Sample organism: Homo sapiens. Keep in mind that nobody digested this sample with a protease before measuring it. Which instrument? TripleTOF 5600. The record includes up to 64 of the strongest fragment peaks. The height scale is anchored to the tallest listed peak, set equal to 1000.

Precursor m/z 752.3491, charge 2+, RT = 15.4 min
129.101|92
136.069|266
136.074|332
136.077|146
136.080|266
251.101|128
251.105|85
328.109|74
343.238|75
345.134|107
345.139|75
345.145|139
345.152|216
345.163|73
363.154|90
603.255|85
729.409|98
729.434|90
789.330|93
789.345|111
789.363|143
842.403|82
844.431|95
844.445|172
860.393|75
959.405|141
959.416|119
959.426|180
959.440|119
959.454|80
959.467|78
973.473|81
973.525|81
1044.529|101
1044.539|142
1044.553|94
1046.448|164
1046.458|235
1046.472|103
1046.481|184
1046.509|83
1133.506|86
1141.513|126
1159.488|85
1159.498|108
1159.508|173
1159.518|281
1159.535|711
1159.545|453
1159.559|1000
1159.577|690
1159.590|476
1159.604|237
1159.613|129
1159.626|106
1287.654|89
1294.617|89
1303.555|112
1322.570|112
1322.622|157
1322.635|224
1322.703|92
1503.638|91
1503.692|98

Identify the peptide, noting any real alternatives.
1. ISGLKTEDEADYY	99%

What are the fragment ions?
1159.55	b11
844.45	b8
1322.62	b12
136.08	imm Y
345.15	y2
1141.51	b11-H2O
1303.56	y11
1044.53	b10
729.41	b7
1503.69	prec
1294.62	a12
1133.51	y9
973.47	b9

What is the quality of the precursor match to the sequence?
m/z (calc) = 752.3461; error = +4.0 ppm.

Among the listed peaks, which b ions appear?
b7, b8, b9, b10, b11 and b12.

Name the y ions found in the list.
y2, y9 and y11.